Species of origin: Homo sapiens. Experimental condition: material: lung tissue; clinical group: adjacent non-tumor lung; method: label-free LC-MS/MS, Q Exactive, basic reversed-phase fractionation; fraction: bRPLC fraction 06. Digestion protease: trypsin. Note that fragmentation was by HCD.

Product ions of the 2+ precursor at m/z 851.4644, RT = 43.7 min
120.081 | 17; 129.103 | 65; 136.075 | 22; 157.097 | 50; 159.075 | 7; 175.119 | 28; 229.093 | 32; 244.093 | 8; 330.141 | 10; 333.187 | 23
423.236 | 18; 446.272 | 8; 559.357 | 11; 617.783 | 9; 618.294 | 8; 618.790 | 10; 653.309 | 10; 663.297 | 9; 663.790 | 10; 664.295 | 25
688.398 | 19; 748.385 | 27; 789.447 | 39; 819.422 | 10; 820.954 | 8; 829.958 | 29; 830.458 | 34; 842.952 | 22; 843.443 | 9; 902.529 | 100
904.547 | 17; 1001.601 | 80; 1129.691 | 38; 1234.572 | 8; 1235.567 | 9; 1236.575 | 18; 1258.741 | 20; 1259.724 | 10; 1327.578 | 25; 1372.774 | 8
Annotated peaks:
- int GT, 159.08
- y1, 175.12
- b3, 229.09
- int NE, 244.09
- b4, 330.14
- y3, 333.19
- y4, 446.27
- y5, 559.36
- y6, 688.40
- y7, 789.45
- prec-NH3(2+), 842.95
- y8, 902.53
- y9, 1001.60
- y10, 1129.69
- y11, 1258.74
- y12, 1372.77
Sequence: (carb)-GAGTNEKVLTEIIASR
How sure: 99%
PTMs: carbamylation on the N-terminus
Chemical formula: C71H124N22O26
Intensity explained: 50%
Protein match: Annexin A5 (ANXA5, P08758)
Location: 102-117
Observed mass: 1700.914 Da
Residues whose order the peaks leave open: G1-G3, A14-S15